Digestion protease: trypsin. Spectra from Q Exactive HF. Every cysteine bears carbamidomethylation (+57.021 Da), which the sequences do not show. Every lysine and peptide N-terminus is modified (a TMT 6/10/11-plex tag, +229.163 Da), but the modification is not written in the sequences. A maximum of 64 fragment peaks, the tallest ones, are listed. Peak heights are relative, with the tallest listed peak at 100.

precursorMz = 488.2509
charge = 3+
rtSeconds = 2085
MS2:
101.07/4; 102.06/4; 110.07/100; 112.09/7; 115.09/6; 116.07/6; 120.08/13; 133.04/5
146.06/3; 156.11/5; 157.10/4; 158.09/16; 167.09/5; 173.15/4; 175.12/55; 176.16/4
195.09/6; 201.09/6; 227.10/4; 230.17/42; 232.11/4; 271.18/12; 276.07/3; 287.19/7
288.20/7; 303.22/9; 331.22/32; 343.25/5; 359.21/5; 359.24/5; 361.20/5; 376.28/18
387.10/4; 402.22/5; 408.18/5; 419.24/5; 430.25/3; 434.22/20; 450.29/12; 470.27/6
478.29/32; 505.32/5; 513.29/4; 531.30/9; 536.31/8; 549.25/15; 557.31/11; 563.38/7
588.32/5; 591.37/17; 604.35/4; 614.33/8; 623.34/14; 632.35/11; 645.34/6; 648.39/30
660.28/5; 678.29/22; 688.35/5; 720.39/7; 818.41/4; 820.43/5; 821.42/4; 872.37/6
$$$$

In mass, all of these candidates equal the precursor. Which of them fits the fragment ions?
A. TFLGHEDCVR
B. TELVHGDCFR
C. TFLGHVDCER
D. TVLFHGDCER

A, namely TFLGHEDCVR. b and y ions that find a matching peak: 10 for A, 2 for B, 8 for C and 2 for D.

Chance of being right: 99%
What each peak is: 102.06 (imm E); 110.07 (imm H); 112.09 (imm R-NH3); 120.08 (imm F); 133.04 (imm C(cam)); 158.09 (y1-NH3+); 167.09 (int(GH-CO)); 175.12 (y1+); 195.09 (int(GH)); 230.17 (cleaved tag); 276.07 (int(DC)); 303.22 (a1+); 331.22 (b1+); 408.18 (y6++); 434.22 (y3+); 450.29 (a2+); 478.29 (b2+); 549.25 (y4+); 563.38 (a3+); 591.37 (b3+); 648.39 (b4+); 660.28 (y5-H2O+); 678.29 (y5+); 872.37 (y7+)
Probable co-eluting peptide: EATTIPSCK, 3+, precursor 488.94. Ions: 376.28 (y1+); 430.25 (b2+); 531.30 (b3+); 536.31 (y2+); 623.34 (y3+); 632.35 (b4+); 720.39 (y4+)